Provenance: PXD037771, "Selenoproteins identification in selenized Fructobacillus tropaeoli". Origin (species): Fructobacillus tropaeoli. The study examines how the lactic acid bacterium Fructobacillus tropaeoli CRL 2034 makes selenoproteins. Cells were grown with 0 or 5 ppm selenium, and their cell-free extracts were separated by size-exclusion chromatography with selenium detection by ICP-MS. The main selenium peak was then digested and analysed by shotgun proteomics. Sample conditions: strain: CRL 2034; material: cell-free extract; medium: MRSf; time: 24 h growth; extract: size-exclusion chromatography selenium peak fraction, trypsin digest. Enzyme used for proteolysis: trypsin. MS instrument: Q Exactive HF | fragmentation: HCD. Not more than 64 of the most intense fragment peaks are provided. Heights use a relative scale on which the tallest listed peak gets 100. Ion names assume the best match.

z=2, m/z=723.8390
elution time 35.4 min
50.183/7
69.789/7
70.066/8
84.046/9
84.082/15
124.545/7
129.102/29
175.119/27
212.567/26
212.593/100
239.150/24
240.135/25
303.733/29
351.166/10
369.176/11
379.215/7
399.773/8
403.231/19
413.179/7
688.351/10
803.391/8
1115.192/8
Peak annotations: 84.046 [immonium E-18], 84.082 [immonium K-17], 175.119 [y1], 239.150 [b2-18], 240.135 [b2-17], 369.176 [b3-17], 403.231 [y3], 688.351 [y6], 803.391 [y7]
Best candidate: QKEEEDVADIDR
Chance of being right: 90%
Also possible: nothing close
Formula: C58H95N17O26
Calculated monoisotopic mass: 1445.6634 Da
Explained intensity: 37%
Bond coverage: 4 of 11
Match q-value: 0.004
Protein's organism: Fructobacillus tropaeoli
Precursor neutral mass: 1445.663 Da
Residues the ladder does not order: Q1-E5, V7-D9, I10-D11